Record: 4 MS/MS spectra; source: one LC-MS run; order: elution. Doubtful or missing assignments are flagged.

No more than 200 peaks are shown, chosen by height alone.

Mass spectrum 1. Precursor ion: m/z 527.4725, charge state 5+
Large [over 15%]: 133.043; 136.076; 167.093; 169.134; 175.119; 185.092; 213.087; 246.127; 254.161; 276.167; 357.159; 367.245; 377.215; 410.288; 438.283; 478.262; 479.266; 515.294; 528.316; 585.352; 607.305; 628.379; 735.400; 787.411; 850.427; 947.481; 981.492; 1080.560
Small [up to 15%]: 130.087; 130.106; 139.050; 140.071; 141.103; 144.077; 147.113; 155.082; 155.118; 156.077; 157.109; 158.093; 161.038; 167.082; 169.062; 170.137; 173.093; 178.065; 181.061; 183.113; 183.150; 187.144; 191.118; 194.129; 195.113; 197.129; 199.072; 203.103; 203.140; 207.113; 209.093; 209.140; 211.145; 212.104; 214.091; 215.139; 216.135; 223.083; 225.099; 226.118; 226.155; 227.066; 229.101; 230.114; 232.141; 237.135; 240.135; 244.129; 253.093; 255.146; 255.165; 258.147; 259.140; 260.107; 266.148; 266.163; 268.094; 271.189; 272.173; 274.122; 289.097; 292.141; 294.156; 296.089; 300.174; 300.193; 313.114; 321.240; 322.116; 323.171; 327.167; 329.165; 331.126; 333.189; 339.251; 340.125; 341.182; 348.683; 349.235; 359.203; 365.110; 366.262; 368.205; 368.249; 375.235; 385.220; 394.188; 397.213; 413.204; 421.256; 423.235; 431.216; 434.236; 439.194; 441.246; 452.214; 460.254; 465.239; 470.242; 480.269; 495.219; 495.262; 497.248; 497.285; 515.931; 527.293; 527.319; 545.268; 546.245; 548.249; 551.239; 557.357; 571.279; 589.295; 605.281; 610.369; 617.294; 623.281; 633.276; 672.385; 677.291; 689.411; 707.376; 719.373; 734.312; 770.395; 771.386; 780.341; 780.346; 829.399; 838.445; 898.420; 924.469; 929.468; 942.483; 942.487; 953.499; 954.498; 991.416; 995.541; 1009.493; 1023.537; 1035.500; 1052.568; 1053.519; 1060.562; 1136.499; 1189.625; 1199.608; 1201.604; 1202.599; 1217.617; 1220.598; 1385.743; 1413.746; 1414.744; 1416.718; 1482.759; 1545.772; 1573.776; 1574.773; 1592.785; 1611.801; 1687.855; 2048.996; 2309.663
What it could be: {"RPIAFSDH[Carbamidomethyl]VHPVC[Carbamidomethyl]LPDKETTTR": 0.70, "something else": 0.30}
Peaks accounted for: 175.12 y1, 276.17 y2, 377.22 y3, 478.26 y4, 607.31 y5, 735.40 y6, 368.21 y6^2, 850.43 y7, 947.48 y8, 1060.56 y9, 1220.60 y10, 1416.72 y12, 2049.00 y17, 254.16 b2, 367.25 b3, 438.28 b4, 585.35 b5, 672.39 b6, 787.41 b7, 981.49 b8, 1080.56 b9, 1217.62 b10, 1413.75 b12, 707.38 b12^2, 1573.78 b13, 157.11 y1-H2O, 158.09 y1-NH3, 259.14 y2-NH3, 359.20 y3-H2O, 460.25 y4-H2O, 589.30 y5-H2O, 929.47 y8-H2O, 465.24 y8-H2O^2, 237.14 b2-NH3, 349.24 b3-H2O, 421.26 b4-NH3, 1199.61 b10-H2O, 339.25 a3, 410.29 a4, 557.36 a5, 953.50 a8, 1052.57 a9, 1189.63 a10, 1385.74 a12, 1545.77 a13, 169.13 internal-PV-CO, 183.15 internal-PI-CO, 185.09 internal-PD-CO, 197.13 internal-PV, 203.10 internal-TT, 211.15 internal-PI, 213.09 internal-PD, 216.14 internal-DK-CO, 240.14 internal-KE-H2O, 244.13 internal-DK, 246.13 internal-C[Carbamidomethyl]L-CO, 258.15 internal-KE, 260.11 internal-VC[Carbamidomethyl], 266.16 internal-H[Carbamidomethyl]V-CO, 274.12 internal-C[Carbamidomethyl]L, 294.16 internal-H[Carbamidomethyl]V, 341.18 internal-PDK, 357.16 internal-PVC[Carbamidomethyl], 431.22 internal-H[Carbamidomethyl]VH, 470.24 internal-PVC[Carbamidomethyl]L, 546.25 internal-DH[Carbamidomethyl]VH, 133.04 immonium C(cam), 170.14 internal-PV-CO isotope, 214.09 internal-PD isotope, 255.17 b2 isotope, 368.25 b3 isotope, 479.27 y4 isotope, 480.27 y4 2nd isotope, 954.50 a8 isotope

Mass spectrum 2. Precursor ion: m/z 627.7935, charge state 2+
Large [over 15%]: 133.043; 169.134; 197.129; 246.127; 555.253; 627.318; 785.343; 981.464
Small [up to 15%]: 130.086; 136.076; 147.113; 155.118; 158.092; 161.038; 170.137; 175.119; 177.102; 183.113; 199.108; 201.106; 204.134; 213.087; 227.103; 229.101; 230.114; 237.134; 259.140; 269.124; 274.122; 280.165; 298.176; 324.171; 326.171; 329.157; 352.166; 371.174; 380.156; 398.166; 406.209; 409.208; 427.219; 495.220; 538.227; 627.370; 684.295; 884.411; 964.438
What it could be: {"C[Carbamidomethyl]LPVTEPEN[Ammonia-loss]GR": 0.70, "something else": 0.30}
Peaks accounted for: 175.12 y1, 329.16 y3, 555.25 y5, 684.30 y6, 785.34 y7, 884.41 y8, 981.46 y9, 274.12 b2, 371.17 b3, 158.09 y1-NH3, 538.23 y5-NH3, 269.12 y5-H2O^2, 964.44 y9-NH3, 133.04 a1, 246.13 a2, 169.13 internal-PV-CO, 197.13 internal-PV, 199.11 internal-EP-CO, 227.10 internal-EP, 280.17 internal-PVT-H2O, 298.18 internal-PVT, 427.22 internal-PVTE, 170.14 internal-PV-CO isotope

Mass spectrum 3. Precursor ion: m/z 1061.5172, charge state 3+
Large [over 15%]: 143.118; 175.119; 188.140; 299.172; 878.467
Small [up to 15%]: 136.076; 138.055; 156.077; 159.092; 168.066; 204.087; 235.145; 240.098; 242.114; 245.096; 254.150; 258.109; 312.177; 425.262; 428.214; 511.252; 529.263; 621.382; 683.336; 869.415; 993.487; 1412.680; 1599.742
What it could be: {"[Carbamidomethyl]-LQETATWLLSQQQADGSFQDPC[Carbamidomethyl]PVIHR": 0.40, "something else": 0.60}
Peaks accounted for: 175.12 y1, 312.18 y2, 425.26 y3, 621.38 y5, 878.47 y7, 993.49 y8, 1412.68 y12, 299.17 b2, 428.21 b3, 529.26 b4, 511.25 b4-H2O, 683.34 b6-H2O, 869.42 b7-H2O, 143.12 a1, 240.10 internal-QE-H2O, 258.11 internal-QE, 159.09 immonium W

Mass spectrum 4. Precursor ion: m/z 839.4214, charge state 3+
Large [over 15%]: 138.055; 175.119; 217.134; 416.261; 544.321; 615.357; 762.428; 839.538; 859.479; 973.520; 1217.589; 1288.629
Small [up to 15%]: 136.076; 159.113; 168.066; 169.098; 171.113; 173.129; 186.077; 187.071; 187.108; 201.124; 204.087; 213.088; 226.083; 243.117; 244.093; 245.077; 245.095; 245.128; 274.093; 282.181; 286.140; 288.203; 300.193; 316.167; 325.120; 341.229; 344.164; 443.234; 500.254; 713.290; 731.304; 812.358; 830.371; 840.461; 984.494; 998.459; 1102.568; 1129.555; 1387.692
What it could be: {"VSN[Deamidated]GAGPM[Oxidation]VVSLVADENPFAQGALR": 0.75, "VSN[Deamidated]GAGP[Oxidation]MVVSLVADENPFAQGALR": 0.15}
Peaks accounted for (top candidate): 175.12 y1, 288.20 y2, 416.26 y4, 544.32 y5, 615.36 y6, 762.43 y7, 859.48 y8, 973.52 y9, 1102.57 y10, 1217.59 y11, 1288.63 y12, 1387.69 y13, 187.11 b2, 731.30 b8, 830.37 b9, 1129.56 b12, 341.23 y3-H2O, 169.10 b2-H2O, 713.29 b8-H2O, 812.36 b9-H2O, 998.46 b11-H2O, 159.11 a2, 171.11 internal-VA, 173.13 internal-SL-CO, 187.07 internal-AD, 201.12 internal-SL, 217.13 internal-PF-CO, 226.08 internal-EN-H2O, 244.09 internal-EN, 245.08 internal-DE, 245.10 internal-PM[Oxidation], 245.13 internal-PF, 282.18 internal-VSL-H2O, 286.14 internal-VAD, 300.19 internal-VSL, 316.17 internal-PFA, 344.16 internal-PM[Oxidation]V, 443.23 internal-PM[Oxidation]VV

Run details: The sample was sourced from Equus caballus. Sample conditions: material: synovial fluid; health: osteochondrosis; extract: ProteoMiner low-abundance protein enrichment, on-bead tryptic digest. Peptides were produced with trypsin as the protease. Data acquired on Q Exactive.